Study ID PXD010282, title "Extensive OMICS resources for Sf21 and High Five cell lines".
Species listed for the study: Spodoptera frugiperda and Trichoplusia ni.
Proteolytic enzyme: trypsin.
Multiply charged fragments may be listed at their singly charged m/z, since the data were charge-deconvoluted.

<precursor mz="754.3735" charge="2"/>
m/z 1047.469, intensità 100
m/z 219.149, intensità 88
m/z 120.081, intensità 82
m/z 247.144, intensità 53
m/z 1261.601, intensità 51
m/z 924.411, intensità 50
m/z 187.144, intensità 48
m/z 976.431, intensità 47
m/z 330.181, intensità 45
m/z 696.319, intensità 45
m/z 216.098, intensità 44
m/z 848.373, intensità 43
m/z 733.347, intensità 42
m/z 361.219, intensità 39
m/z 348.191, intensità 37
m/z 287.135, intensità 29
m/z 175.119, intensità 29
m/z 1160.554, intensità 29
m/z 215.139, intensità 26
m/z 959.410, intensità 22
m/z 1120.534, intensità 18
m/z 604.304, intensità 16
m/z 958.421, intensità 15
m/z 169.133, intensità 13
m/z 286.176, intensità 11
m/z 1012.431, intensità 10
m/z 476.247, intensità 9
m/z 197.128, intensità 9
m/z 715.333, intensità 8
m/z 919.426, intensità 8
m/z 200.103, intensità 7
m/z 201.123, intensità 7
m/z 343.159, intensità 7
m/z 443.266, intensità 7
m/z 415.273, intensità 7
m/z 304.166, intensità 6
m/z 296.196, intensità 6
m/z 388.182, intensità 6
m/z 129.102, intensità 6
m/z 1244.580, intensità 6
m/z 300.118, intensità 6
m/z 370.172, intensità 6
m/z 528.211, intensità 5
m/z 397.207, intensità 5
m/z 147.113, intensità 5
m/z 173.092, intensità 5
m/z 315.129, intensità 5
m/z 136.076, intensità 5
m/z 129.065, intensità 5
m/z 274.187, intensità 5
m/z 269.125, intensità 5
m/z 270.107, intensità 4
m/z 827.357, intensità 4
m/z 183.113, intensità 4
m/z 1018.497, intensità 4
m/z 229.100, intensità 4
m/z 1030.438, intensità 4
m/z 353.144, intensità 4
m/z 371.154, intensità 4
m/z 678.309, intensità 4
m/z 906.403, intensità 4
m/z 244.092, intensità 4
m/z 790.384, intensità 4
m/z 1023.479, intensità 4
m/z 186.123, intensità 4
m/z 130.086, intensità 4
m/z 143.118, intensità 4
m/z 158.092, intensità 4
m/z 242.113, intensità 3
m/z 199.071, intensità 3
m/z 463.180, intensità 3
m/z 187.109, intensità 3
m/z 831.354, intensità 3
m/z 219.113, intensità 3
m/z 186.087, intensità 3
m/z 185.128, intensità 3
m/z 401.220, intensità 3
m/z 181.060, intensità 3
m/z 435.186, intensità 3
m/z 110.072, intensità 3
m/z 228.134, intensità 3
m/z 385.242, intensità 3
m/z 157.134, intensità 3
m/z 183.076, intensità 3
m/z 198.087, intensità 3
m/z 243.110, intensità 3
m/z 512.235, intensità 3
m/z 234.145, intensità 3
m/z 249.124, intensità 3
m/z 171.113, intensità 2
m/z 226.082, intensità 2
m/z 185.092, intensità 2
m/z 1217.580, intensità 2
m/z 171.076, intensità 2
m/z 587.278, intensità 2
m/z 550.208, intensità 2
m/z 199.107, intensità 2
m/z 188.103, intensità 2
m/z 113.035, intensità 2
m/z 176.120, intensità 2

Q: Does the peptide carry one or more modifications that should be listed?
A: No modifications to list.

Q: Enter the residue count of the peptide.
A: The peptide has 13 residues.

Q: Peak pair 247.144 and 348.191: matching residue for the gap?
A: The observed gap, 101.047, agrees with the residue mass of threonine (T), 101.048.

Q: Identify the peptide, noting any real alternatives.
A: FVTLAQDEQDSVR (confident, 99%)

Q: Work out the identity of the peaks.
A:
175.119 y1
274.187 y2
361.219 y3
476.247 y4
604.304 y5
733.347 y6
848.373 y7
976.431 y8
1047.469 y9
1160.554 y10
1261.601 y11
247.144 b2
348.191 b3
158.092 y1-NH3
587.278 y5-NH3
715.333 y6-H2O
831.354 y7-NH3
958.421 y8-H2O
959.410 y8-NH3
1030.438 y9-NH3
1244.580 y11-NH3
330.181 b3-H2O
443.266 b4-H2O
219.149 a2
157.134 int. LA-CO
183.113 int. VT-H2O
185.128 int. LA
187.109 int. SV
187.144 int. TL-CO
197.128 int. TL-H2O
200.103 int. AQ
201.123 int. VT
215.139 int. TL
216.098 int. QD-CO
244.092 int. QD
286.176 int. TLA
315.129 int. AQD
385.242 int. VTLA
120.081 imm. F
176.120 y1 M+1